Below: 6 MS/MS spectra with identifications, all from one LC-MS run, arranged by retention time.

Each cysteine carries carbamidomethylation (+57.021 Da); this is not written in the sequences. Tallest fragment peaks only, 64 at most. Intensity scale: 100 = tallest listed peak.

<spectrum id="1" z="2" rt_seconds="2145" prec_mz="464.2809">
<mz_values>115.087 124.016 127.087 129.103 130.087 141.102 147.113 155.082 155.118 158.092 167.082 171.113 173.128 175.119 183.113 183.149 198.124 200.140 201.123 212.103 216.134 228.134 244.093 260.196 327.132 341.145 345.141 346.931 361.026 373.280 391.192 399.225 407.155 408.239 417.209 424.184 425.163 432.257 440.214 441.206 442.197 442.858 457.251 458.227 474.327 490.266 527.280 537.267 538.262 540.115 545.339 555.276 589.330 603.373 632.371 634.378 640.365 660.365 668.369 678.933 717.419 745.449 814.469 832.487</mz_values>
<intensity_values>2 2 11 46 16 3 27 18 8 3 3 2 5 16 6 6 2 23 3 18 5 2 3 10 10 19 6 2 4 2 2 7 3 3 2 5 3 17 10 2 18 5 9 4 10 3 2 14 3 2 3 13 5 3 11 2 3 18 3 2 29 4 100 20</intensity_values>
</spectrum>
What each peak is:
y1 +K: 147.113
y2 +I: 260.196
y3 +I: 373.280
y4 +T: 474.327
y5 +E: 603.373
y6 +N: 717.419
y7 +P: 814.469
b5: 555.276
b6 +I: 668.369
y1-H2O: 129.103
y1-NH3: 130.087
y7-NH3++: 399.225
b5-H2O: 537.267
a2: 183.149
a5: 527.280
a6: 640.365
int. NET-H2O: 327.132
int. PNE: 341.145
int. NET: 345.141
int. PNET: 442.197
int. NETI: 458.227
Match: IPNETIIK (prob. 99%)
Molecular formula: C42H74N10O13
Theoretical neutral mass: 926.5437 Da
Bonds covered: 7 of 7

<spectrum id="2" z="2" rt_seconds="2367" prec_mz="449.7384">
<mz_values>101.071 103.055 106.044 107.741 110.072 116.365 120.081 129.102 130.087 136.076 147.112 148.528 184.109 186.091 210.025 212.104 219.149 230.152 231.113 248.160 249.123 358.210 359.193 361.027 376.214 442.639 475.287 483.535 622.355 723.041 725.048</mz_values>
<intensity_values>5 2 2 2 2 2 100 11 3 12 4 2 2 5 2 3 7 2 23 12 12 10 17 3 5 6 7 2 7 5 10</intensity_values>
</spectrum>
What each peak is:
y1 +K: 147.112
y2 +T: 248.160
y3 +Q: 376.214
y4 +V: 475.287
y5 +F: 622.355
y1-H2O: 129.102
y1-NH3: 130.087
y2-H2O: 230.152
y3-H2O: 358.210
y3-NH3: 359.193
a2: 249.123
immonium Q: 101.071
immonium F: 120.081
Match: EFFVQTK (prob. 99%)
Molecular formula: C43H63N9O12
Theoretical neutral mass: 897.4596 Da
Bonds covered: 5 of 6

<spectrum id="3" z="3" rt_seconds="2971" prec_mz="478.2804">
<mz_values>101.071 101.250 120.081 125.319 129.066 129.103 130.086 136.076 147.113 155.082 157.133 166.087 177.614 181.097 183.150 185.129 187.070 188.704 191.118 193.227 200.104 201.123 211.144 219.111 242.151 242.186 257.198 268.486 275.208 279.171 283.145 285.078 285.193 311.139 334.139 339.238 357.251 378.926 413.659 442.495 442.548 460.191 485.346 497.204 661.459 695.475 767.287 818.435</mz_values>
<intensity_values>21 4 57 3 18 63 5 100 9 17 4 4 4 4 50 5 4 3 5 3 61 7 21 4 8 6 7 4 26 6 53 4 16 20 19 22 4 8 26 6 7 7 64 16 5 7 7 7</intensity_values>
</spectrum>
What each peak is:
y1 +K: 147.113
y2 +K: 275.208
y4 +PL: 485.346
y6 +PI: 695.475
b2 +YF: 311.139
b4 +AD: 497.204
y1-H2O: 129.103
y1-NH3: 130.086
y2-H2O: 257.198
a2: 283.145
int. PI-CO: 183.150
int. AD: 187.070
int. FA-CO: 191.118
int. PI: 211.144
int. FA: 219.111
int. IQ: 242.151
int. LK: 242.186
int. FAD: 334.139
int. PLK: 339.238
immonium Q: 101.071
immonium F: 120.081
immonium Y: 136.076
Match: YFADIQPIPLKK (prob. 99%)
Molecular formula: C70H109N15O17
Theoretical neutral mass: 1431.8126 Da
Bonds covered: 6 of 11

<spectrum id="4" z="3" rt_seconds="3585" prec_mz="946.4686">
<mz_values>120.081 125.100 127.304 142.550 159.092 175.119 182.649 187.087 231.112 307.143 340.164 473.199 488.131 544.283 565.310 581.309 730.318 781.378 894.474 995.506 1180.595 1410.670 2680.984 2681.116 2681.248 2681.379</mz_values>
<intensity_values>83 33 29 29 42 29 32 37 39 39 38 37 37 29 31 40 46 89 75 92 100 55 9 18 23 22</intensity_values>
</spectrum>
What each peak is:
y1 +R: 175.119
y5: 581.309
y7 +AE: 781.378
y8 +I: 894.474
y9 +T: 995.506
y11 +GQ: 1180.595
b6: 730.318
int. PQN: 340.164
int. NDKD: 473.199
immonium F: 120.081
immonium W: 159.092
Match: AWNDKDPQNVTFIQGQTIAETSAFR (prob. 90%)
Molecular formula: C125H189N35O41
Theoretical neutral mass: 2836.3780 Da
Bonds covered: 7 of 24

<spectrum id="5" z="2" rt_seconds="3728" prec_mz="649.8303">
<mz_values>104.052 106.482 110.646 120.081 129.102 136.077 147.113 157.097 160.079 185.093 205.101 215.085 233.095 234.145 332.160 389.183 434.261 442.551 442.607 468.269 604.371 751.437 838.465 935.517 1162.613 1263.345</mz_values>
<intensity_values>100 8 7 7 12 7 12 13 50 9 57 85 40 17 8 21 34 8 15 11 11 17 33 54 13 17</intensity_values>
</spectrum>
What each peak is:
y1 +K: 147.113
y2 +S: 234.145
y4 +SL: 434.261
y6 +GI: 604.371
y7 +F: 751.437
y8 +S: 838.465
y9 +P: 935.517
y9++: 468.269
b2 +MT: 233.095
y1-H2O: 129.102
b2-H2O: 215.085
a2: 205.101
int. PS-CO: 157.097
int. PS: 185.093
int. PSF: 332.160
int. PSFG: 389.183
immonium M: 104.052
immonium F: 120.081
Match: MTMPSFGISLSK (prob. 99%)
Molecular formula: C57H95N13O17S2
Theoretical neutral mass: 1297.6410 Da
Bonds covered: 8 of 11

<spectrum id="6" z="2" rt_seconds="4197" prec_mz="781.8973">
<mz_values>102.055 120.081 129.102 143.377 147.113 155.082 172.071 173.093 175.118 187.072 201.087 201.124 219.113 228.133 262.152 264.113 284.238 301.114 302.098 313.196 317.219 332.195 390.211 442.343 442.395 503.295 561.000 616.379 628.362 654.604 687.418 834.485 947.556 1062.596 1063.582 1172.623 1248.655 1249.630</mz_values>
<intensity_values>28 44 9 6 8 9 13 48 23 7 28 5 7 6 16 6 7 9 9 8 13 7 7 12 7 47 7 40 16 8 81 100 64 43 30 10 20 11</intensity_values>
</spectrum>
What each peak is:
y1 +R: 175.118
y2 +S: 262.152
y3 +Q: 390.211
y4 +L: 503.295
y5 +L: 616.379
y6 +A: 687.418
y7 +F: 834.485
y9 +DL: 1062.596
y11 +GE: 1248.655
b2 +AE: 201.087
a2: 173.093
int. NG: 172.071
int. GE: 187.072
int. FA: 219.113
int. ENG: 301.114
int. GED: 302.098
int. LFA: 332.195
immonium E: 102.055
immonium F: 120.081
Match: AENGEDLFALLQSR (prob. 99%)
Molecular formula: C67H107N19O24
Theoretical neutral mass: 1561.7736 Da
Bonds covered: 10 of 13

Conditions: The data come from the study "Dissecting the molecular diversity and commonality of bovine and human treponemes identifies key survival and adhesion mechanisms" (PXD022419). Conditions of this sample: material: cell pellet. Enzymatic digestion was performed using trypsin. The peptides were measured on Q Exactive.